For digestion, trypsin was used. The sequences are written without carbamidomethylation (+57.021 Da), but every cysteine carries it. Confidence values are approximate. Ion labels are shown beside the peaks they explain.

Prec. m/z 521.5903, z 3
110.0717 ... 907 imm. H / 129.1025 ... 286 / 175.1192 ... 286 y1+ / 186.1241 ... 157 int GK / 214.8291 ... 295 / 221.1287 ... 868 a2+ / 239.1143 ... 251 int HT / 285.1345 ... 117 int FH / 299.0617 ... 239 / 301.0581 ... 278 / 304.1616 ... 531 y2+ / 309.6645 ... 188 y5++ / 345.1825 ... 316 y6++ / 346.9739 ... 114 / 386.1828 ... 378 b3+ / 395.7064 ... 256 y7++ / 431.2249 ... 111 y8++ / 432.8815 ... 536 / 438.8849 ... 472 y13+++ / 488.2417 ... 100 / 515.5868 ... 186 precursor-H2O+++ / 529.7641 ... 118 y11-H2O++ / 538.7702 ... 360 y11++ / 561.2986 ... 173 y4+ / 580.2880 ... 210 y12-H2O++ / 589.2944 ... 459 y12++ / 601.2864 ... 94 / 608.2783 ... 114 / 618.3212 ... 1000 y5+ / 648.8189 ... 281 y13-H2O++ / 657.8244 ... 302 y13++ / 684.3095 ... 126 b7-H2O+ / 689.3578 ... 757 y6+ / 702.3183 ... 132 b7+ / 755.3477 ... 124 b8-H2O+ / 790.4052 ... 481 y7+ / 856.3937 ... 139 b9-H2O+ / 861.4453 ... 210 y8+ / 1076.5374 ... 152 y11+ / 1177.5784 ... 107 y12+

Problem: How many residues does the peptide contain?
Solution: 15 residues.

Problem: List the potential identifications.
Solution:
#1 TFHTGGTATAGKEER | very high